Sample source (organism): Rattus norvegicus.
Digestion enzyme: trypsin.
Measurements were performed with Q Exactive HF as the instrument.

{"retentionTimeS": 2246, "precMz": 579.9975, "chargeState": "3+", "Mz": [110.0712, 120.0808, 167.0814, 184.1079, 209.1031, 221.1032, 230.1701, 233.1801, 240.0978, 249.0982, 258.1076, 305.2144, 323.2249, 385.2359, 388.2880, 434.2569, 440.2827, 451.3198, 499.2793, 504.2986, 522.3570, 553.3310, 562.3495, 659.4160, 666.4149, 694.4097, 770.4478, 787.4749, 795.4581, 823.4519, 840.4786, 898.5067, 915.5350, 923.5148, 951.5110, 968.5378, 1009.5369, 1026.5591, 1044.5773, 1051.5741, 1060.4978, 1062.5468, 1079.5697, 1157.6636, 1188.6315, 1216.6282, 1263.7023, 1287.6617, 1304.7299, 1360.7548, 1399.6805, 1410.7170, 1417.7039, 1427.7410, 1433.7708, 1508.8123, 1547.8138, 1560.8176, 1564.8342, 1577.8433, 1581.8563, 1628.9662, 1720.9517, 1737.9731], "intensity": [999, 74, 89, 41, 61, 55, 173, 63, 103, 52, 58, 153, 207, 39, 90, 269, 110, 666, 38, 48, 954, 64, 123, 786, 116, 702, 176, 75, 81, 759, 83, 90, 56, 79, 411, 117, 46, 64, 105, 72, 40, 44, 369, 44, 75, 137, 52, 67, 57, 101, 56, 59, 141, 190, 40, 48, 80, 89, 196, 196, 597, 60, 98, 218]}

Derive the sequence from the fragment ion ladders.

The uncharged mass of the precursor at m/z 579.9975 (3+) is 1736.971 Da.

Beginning at water plus a proton (19.018), read the y ions from the C-terminus:
y1 451.3198: +432.3020 = K(+304.21)
y2 522.3570: +71.0372 = A
y3 659.4160: +137.0590 = H
y4 787.4749: +128.0589 = Q
y5 915.5350: +128.0601 = Q
y6 1044.5773: +129.0423 = E
y7 1157.6636: +113.0863 = L/I
y8 1304.7299: +147.0663 = F
Going from the last y ion to the whole peptide (MH+): 433.25 = E with the terminal +304.21

The b series goes from the N-terminus, and its starting value is a proton (1.007):
b1 434.2569: +433.2496 = E with the terminal +304.21
b3 694.4097: +260.1528 = tentatively F + L/I, order unknown
b4 823.4519: +129.0422 = E
b5 951.5110: +128.0591 = Q
b6 1079.5697: +128.0587 = Q
b7 1216.6282: +137.0585 = H
b8 1287.6617: +71.0335 = A
Mass difference, last b ion to MH+ minus H2O: 432.31 = K(+304.21)

Peptide match [TMTpro]-EFIEQQHAK[TMTpro]; calc. mass 1736.971 Da. The masses do not tell L from I, so that choice is not read from the ladders.

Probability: 99%
Labelled peaks:
mz,ion
110.0712,immonium H
120.0808,immonium F
209.1031,internal-HA
240.0978,internal-EQ-H2O
258.1076,internal-EQ
305.2144,tag ion
434.2569,b1
451.3198,y1
522.3570,y2
553.3310,a2
659.4160,y3
666.4149,a3
694.4097,b3
770.4478,y4-NH3
787.4749,y4
795.4581,a4
823.4519,b4
898.5067,y5-NH3
915.5350,y5
923.5148,a5
951.5110,b5
1026.5591,y6-H2O
1044.5773,y6
1051.5741,a6
1062.5468,b6-NH3
1079.5697,b6
1157.6636,y7
1188.6315,a7
1216.6282,b7
1287.6617,b8
1304.7299,y8
1737.9731,prec